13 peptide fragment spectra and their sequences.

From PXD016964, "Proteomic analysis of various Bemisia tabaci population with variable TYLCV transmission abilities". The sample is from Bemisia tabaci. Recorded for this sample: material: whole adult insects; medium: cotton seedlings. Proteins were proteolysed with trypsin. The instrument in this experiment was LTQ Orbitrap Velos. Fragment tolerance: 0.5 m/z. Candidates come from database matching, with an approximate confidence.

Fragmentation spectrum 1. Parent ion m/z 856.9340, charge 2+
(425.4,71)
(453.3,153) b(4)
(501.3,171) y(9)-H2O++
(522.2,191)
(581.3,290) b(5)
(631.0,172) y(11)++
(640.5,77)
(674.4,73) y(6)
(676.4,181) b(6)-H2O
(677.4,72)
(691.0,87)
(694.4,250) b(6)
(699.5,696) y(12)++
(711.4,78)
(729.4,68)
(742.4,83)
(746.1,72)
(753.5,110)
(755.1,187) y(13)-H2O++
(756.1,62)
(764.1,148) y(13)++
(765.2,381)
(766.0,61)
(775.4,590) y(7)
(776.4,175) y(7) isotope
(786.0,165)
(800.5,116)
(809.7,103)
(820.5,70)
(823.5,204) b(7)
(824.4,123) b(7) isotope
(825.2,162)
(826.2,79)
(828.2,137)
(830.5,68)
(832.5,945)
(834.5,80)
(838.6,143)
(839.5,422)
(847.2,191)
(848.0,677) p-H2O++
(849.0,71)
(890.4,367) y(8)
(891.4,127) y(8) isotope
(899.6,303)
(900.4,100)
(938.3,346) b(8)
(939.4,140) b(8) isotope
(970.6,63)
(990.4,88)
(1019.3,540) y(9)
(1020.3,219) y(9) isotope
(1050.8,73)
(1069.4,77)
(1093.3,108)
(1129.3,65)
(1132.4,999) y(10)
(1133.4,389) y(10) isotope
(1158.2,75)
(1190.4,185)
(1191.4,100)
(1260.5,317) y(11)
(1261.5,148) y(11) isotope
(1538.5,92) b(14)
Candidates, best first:
* SVEHKLEDTNTAVNR	high, 99%

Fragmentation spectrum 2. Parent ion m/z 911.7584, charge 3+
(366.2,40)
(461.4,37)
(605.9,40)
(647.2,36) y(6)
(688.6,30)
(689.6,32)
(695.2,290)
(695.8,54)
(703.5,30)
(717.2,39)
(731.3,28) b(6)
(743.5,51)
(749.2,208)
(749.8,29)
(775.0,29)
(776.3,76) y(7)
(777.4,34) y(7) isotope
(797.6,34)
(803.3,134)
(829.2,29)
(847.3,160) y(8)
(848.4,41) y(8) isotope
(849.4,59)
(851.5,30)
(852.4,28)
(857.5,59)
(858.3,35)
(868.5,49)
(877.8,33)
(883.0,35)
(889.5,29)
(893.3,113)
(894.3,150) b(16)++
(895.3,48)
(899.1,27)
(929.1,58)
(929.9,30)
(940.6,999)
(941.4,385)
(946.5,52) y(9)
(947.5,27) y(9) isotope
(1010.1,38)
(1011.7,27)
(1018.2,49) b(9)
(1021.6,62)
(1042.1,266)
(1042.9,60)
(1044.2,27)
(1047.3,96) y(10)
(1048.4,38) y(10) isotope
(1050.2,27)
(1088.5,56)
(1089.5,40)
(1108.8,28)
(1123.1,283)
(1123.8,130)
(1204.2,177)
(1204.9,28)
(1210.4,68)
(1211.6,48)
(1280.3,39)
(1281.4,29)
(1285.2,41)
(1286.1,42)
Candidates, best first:
* SQEETRDGDYVSGVYTVAEADGTKR	fairly high, 90%

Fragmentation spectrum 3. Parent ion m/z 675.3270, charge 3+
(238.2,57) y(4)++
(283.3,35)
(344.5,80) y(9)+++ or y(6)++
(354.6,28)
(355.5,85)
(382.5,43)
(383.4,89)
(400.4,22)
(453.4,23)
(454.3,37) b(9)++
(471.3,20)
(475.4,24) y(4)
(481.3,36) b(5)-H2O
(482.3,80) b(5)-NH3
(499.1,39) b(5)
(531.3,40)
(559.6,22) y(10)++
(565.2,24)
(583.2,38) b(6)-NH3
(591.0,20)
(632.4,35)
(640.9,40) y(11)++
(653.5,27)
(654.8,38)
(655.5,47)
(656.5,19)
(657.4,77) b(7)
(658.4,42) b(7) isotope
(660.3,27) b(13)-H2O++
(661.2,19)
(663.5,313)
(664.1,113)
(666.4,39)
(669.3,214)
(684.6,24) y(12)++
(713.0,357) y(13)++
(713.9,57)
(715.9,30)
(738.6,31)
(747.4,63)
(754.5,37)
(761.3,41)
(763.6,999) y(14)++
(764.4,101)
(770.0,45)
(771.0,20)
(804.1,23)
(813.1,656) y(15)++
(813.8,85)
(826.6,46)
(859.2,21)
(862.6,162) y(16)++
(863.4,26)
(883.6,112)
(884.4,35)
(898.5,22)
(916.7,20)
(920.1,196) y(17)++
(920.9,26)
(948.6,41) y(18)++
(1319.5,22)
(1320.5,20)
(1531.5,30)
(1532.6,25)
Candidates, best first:
* QGDVVTGSYSLTEPDGSRR	high, 99%

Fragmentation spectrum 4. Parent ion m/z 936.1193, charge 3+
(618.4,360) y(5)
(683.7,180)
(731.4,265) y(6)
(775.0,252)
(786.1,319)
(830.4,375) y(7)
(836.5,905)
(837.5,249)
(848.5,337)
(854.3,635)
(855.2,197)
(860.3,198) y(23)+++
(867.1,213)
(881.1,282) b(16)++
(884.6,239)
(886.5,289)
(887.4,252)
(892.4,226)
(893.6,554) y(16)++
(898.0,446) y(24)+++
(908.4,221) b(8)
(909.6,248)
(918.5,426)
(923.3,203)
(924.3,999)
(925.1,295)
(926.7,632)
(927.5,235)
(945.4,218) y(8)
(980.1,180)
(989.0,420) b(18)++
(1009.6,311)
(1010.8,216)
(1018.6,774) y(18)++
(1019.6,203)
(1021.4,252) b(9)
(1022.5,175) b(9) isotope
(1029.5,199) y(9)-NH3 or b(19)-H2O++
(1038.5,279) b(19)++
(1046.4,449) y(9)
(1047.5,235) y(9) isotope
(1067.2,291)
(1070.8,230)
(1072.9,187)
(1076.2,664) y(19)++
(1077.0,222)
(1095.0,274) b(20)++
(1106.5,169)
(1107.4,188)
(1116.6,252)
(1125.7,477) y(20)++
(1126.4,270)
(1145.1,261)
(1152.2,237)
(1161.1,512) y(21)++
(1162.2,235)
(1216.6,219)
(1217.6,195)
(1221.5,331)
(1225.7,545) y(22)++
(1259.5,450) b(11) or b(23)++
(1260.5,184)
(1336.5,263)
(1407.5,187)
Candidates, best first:
* DLQEAVDHIHTYGSGHTDVIVTENR	high, 99%

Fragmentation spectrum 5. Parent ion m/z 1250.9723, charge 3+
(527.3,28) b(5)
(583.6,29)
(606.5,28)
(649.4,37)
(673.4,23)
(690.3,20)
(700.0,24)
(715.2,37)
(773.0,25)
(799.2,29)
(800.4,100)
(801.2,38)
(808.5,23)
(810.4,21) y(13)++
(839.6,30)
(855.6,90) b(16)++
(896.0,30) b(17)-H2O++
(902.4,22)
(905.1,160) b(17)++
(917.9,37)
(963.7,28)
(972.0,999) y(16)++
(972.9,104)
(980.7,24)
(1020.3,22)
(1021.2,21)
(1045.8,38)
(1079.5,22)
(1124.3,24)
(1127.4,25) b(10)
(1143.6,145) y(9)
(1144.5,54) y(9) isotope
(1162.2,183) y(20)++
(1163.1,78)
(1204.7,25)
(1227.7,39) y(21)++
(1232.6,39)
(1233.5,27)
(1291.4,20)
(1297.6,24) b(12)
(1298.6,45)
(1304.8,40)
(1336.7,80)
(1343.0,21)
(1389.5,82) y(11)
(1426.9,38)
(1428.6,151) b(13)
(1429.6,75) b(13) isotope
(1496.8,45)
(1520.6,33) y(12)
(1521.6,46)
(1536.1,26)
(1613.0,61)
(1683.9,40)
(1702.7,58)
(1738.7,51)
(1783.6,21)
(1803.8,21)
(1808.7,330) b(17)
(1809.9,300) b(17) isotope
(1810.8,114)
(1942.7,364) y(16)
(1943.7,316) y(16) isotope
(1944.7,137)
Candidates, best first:
* KLIGDPNLEFVAMPALVPPEVMMDPQWQSQIEK	fairly high, 90%

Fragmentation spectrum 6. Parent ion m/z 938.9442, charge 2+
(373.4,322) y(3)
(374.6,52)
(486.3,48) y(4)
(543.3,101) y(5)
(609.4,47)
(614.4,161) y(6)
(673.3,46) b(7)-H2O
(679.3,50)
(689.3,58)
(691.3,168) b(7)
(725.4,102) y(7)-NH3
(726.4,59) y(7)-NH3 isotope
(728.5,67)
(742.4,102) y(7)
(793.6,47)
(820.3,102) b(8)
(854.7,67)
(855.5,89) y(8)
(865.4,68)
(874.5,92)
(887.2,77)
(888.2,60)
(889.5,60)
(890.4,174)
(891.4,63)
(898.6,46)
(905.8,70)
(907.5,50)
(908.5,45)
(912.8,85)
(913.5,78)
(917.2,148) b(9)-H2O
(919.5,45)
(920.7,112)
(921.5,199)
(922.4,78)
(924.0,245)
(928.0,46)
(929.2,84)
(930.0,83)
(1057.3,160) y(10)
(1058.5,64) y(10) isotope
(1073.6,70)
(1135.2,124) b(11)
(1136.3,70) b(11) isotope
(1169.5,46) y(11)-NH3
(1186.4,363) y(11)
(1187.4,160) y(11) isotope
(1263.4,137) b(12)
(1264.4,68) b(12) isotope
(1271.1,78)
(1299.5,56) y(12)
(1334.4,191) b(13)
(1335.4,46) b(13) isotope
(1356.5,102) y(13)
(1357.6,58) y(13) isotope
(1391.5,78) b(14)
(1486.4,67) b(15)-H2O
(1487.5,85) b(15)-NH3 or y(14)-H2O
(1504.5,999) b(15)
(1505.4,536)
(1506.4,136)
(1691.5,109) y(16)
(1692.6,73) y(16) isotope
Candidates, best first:
* GKGEC[Methylthio]GIEDSIQAGLPKE	high, 99%

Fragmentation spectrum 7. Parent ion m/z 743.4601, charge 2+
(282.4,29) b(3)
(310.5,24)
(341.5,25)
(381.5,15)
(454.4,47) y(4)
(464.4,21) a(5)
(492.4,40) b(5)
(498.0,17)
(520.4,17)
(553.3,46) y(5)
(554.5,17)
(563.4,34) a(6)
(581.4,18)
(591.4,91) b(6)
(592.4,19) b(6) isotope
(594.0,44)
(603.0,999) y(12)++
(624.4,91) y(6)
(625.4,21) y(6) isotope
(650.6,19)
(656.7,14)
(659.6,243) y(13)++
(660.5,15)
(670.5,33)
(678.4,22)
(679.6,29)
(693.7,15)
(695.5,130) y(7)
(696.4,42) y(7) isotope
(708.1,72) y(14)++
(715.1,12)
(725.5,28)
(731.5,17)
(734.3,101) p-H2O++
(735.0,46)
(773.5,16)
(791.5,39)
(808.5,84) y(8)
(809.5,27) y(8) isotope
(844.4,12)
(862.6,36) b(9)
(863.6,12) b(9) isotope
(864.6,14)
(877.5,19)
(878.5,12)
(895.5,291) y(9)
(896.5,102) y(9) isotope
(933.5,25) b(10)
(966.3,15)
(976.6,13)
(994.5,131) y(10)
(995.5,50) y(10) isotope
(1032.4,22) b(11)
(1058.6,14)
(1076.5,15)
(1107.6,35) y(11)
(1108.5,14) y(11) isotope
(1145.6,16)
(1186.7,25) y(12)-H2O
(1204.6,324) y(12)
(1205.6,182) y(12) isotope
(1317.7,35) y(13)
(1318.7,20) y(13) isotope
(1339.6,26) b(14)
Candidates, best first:
* APLPLVSLAAVLGHK	high, 99%

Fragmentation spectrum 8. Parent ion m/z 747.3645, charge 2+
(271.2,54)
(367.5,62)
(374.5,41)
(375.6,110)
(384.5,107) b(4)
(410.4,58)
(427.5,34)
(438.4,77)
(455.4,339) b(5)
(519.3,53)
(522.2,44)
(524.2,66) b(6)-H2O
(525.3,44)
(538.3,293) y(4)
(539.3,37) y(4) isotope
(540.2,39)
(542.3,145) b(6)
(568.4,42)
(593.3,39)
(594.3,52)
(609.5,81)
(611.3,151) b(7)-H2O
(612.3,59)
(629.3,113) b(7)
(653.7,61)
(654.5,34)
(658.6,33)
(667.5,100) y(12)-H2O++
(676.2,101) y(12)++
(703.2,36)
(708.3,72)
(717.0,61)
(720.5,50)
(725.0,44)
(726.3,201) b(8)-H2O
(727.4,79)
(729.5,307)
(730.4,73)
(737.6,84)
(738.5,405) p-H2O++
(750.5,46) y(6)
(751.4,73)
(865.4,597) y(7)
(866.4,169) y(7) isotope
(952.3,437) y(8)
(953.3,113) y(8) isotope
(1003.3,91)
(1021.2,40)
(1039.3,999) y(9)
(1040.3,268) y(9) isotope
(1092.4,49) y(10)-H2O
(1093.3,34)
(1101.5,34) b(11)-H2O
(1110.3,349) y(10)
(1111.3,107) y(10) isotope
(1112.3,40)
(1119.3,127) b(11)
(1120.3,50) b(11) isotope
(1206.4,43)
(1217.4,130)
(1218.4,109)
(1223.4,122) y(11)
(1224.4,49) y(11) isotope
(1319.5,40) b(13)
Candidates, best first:
* AAQLASSDPDYSIR	high, 99%

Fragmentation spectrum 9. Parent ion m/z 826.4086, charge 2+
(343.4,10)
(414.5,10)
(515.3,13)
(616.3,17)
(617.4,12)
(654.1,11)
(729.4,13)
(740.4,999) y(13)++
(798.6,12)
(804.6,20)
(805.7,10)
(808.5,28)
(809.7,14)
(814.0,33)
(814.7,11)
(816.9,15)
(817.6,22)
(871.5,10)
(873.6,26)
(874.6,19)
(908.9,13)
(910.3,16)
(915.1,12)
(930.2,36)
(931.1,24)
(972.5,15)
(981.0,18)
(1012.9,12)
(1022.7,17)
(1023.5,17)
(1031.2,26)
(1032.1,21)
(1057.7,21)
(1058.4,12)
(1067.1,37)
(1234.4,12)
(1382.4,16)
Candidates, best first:
* TAPPC[Methylthio]LLEVTYGDVK	fairly high, 90%

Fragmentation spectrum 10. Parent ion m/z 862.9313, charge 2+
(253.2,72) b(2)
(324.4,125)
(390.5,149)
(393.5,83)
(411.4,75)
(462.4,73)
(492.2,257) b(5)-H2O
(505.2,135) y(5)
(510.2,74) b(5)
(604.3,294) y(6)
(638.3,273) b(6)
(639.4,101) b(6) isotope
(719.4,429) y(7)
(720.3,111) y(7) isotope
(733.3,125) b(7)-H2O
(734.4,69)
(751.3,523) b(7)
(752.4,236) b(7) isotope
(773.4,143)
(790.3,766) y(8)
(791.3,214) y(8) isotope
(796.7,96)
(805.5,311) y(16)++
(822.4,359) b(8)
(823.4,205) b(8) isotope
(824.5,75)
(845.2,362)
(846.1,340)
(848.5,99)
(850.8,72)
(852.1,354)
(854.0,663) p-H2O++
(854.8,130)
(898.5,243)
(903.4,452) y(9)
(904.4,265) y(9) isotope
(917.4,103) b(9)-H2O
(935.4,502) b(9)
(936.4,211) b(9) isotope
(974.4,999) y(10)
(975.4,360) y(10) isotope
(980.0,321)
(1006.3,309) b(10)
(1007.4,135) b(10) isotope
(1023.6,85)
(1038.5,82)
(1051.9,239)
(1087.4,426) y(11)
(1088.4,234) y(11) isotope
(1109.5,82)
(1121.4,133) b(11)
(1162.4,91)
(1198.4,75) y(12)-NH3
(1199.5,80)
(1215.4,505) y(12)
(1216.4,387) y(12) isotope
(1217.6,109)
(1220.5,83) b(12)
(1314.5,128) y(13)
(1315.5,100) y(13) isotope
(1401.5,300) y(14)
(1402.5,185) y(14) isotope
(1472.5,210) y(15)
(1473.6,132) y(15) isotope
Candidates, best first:
* DHASVQIAIADVDASGR	high, 99%

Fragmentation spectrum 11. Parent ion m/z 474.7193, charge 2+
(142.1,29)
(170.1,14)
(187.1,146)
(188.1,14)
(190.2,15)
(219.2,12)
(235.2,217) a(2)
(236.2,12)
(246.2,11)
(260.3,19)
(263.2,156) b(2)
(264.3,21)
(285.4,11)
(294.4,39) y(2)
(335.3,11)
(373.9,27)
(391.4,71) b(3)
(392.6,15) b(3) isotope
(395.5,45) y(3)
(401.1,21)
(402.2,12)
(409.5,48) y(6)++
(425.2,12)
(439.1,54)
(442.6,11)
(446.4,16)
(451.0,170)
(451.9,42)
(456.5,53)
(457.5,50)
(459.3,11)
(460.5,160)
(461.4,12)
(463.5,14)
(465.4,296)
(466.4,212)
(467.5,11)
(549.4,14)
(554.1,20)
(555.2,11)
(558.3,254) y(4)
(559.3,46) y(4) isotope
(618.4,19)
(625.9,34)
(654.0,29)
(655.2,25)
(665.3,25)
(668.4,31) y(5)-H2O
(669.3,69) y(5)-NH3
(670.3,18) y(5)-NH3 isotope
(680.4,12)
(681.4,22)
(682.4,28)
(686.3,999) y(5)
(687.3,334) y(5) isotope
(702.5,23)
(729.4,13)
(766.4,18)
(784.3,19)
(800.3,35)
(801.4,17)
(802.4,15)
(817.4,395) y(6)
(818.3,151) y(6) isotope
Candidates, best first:
* MMQYTFK	high, 99%

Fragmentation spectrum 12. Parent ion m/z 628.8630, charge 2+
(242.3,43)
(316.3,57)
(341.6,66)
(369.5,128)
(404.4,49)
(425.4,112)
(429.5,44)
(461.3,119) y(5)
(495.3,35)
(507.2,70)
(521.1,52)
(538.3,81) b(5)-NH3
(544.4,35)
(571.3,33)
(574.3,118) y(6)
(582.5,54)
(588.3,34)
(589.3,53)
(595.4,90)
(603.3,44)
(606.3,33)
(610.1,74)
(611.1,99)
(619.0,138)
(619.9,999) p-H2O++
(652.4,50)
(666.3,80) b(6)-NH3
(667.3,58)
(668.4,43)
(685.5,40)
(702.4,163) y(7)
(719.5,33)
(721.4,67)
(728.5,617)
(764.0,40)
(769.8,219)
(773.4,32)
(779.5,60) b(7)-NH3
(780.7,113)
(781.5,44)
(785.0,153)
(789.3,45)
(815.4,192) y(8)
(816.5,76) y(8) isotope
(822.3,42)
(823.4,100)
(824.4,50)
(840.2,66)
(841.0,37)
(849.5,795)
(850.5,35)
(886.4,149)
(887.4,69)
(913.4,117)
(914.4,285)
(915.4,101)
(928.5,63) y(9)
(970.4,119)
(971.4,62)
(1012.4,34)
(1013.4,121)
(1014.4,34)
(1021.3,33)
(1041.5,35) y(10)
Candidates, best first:
* QSLLLQLGADAK	high, 99%

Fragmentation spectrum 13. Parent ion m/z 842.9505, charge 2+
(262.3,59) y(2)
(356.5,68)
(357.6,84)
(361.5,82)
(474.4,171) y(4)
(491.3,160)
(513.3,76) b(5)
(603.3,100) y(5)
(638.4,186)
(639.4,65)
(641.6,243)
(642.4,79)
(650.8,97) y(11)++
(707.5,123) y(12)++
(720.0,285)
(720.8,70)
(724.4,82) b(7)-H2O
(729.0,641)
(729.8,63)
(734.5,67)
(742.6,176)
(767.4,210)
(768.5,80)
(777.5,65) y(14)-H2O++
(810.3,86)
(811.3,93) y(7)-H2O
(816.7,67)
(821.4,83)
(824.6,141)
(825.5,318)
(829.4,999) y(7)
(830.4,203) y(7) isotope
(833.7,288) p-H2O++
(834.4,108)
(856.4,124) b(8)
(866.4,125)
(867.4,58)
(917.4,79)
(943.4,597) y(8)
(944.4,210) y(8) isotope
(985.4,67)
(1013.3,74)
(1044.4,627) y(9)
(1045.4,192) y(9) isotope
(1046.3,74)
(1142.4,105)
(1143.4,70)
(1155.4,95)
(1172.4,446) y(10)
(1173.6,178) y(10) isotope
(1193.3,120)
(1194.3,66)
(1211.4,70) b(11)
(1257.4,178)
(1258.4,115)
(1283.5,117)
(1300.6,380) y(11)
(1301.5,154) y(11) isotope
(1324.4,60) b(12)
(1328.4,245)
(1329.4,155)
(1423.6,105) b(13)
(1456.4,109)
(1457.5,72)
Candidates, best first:
* ISAIQQTNPEELVSR	high, 99%